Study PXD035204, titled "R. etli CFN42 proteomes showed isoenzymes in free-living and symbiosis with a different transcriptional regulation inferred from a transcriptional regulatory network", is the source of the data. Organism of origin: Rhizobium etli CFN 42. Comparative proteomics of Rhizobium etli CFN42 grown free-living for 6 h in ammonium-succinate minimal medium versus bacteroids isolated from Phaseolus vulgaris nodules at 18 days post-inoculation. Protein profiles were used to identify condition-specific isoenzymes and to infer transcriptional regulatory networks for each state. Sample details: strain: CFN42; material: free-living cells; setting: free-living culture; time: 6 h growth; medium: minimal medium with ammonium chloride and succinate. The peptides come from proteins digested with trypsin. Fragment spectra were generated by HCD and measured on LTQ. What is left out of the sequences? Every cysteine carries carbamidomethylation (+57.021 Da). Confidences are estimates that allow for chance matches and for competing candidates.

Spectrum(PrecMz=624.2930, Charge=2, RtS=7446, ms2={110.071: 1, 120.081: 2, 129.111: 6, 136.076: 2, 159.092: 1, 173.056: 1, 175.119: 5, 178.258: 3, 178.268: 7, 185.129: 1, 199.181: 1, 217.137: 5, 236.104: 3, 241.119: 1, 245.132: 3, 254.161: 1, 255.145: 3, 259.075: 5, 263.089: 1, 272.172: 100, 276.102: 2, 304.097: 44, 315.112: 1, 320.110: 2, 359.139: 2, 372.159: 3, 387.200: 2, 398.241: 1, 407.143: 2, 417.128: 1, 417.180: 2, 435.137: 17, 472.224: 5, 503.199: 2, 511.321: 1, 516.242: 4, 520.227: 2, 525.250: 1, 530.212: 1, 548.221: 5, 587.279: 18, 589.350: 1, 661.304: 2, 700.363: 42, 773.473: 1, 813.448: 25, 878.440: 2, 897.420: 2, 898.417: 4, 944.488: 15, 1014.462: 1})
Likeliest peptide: DGMMILAEDPR 0.99
Chemical formula: C51H86N14O18S2
Monoisotopic mass: 1246.5686 Da
Precursor error: +2.3 ppm
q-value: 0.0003
Protein: Sulfate adenylyltransferase subunit 2 (cysD, Q2KB48)
Species: Rhizobium etli
Fragment ions:
mz,ion
173.056,b2
175.119,y1
185.129,int. LA
217.137,int. MI-CO
245.132,int. MI
254.161,y2-H2O
255.145,y2-NH3
263.089,int. MM
272.172,y2
276.102,a3
304.097,b3
320.110,int. GMM
387.200,y3
407.143,a4
417.128,b4-H2O
435.137,b4
516.242,y4
520.227,a5
530.212,b5-H2O
548.221,b5
587.279,y5
661.304,b6
700.363,y6
813.448,y7
944.488,y8